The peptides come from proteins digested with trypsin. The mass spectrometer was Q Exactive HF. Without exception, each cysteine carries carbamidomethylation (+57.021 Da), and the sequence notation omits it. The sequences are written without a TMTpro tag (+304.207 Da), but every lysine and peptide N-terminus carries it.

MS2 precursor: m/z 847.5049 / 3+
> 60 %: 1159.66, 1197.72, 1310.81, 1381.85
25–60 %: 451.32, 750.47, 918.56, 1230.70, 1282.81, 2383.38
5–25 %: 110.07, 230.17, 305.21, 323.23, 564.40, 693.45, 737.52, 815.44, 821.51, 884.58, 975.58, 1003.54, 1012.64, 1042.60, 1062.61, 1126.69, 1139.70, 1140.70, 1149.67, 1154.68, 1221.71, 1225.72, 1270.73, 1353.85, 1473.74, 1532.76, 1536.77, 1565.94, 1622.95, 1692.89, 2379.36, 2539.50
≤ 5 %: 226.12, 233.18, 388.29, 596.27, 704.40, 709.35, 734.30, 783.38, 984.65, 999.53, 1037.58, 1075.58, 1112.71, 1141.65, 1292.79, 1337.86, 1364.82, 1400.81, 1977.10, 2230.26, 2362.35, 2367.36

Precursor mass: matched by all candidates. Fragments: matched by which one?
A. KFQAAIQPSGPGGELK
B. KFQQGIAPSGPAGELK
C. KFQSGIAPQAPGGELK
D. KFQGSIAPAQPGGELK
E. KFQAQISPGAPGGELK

Answer: B
Matched b and y ions by option: 8 for A, 21 for B, 10 for C, 8 for D and 10 for E.

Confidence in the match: 99%
Fragment matches: 451.32 -> y1 +K | 564.40 -> y2 +L | 693.45 -> y3 +E | 750.47 -> y4 +G | 821.51 -> y5 +A | 918.56 -> y6 +P | 975.58 -> y7 +G | 1062.61 -> y8 +S | 1159.66 -> y9 +P | 1230.70 -> y10 +A | 1400.81 -> y12 +GI | 737.52 -> b1 +K | 884.58 -> b2 +F | 1012.64 -> b3 +Q | 1140.70 -> b4 +Q | 1197.72 -> b5 +G | 1310.81 -> b6 +I | 1381.85 -> b7 +A | 1565.94 -> b9 +PS | 1622.95 -> b10 +G | 1977.10 -> b14 | 1141.65 -> y9-H2O | 1364.82 -> b7-NH3 | 984.65 -> a3 | 1112.71 -> a4 | 1282.81 -> a6 | 1353.85 -> a7 | 226.12 -> int GPA | 305.21 -> intact tag